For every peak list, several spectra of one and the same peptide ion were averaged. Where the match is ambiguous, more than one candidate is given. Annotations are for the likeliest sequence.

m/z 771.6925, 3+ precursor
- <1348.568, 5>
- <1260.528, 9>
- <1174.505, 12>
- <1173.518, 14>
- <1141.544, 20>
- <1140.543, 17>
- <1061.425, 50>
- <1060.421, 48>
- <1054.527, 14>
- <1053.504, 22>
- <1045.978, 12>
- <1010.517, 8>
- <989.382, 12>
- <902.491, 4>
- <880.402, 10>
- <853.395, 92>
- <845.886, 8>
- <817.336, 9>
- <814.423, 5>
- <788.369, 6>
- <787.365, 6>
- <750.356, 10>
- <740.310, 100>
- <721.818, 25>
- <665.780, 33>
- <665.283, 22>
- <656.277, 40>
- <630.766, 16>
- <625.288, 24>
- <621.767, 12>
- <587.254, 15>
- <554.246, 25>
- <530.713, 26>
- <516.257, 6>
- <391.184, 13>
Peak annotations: 391.184: y3 +TDR, 554.246: y4 +Y, 625.288: y5 +A, 740.310: y6 +D, 853.395: y7 +L, 1053.504: y9 +SL, 1140.543: y10 +S, 817.336: b6, 989.382: b8 +DG, 1060.421: b9 +A, 530.713: b9^2+, 1173.518: b10 +I, 587.254: b10^2+, 1260.528: b11 +S, 630.766: b11^2+, 787.365: b14^2+ +SLL, 880.402: b16^2+ +DA, 621.767: b11-H2O^2+, 665.283: b12-H2O^2+, 665.780: b12-NH3^2+, 721.818: b13-H2O^2+, 1061.425: b9 13C, 1141.544: y10 13C, 1174.505: b10 13C
Best candidate: DREEWTDGAISSLLDAYTDR - very strong, 99%
Formula: C98H149N27O38
Matched intensity: 84%

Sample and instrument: The material is from Zea mays. Fragmentation used: CID.